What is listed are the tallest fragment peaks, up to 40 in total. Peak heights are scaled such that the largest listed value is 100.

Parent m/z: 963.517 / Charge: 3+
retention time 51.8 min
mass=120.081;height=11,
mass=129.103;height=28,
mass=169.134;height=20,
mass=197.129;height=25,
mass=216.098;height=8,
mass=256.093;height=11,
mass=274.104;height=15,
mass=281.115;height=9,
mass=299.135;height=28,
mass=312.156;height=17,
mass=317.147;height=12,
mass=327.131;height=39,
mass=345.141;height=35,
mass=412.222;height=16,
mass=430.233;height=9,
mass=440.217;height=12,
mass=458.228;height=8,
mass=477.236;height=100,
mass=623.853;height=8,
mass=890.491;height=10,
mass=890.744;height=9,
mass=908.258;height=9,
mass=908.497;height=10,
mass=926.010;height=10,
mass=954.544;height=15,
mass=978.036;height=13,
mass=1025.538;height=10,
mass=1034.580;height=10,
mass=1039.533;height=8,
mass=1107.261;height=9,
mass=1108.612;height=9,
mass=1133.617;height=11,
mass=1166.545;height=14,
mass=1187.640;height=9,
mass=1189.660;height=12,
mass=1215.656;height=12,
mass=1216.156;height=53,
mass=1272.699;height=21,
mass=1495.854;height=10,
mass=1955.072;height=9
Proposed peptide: ESGAIGSAMIAEDILN[Deamidated]GKKEILGIPVDF
Conf.: likely
Precursor neutral mass: 2887.529 Da
Ion assignments: y2 = 281.115, y4 = 477.236, y20^2 = 1108.612, y22^2 = 1187.640, y23^2 = 1216.156, y24^2 = 1272.699, b3 = 274.104, b4 = 345.141, b5 = 458.228, y18-17 = 1955.072, y18-17^2 = 978.036, y19-17^2 = 1034.580, b3-18 = 256.093, b4-18 = 327.131, b5-18 = 440.217, a4 = 317.147, a5 = 430.233, int. PV-28 = 169.134, int. PV = 197.129, int. SGA = 216.098, int. PVD = 312.156, imm. F = 120.081

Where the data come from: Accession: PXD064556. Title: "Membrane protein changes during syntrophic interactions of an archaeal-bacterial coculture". The study's record names Nitratidesulfovibrio vulgaris str. Hildenborough and Methanococcus maripaludis S2. Proteins were digested with trypsin. Run on Orbitrap Exploris 480, fragmented with HCD.